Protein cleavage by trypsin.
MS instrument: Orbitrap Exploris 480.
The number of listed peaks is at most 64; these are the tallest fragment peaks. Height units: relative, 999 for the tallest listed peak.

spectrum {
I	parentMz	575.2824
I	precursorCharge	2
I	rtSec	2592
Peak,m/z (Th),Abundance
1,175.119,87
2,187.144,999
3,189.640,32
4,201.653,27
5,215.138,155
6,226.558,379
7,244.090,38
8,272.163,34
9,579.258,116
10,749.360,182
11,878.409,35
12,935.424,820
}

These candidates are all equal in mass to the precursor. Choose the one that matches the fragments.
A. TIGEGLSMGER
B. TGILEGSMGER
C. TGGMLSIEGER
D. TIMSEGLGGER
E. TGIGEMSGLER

A fits best.

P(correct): 0.99
Peaks accounted for:
175.119: y1
187.144: a2
215.138: b2
244.090: GEG internal
272.163: b3
579.258: y5
749.360: y7
878.409: y8
935.424: y9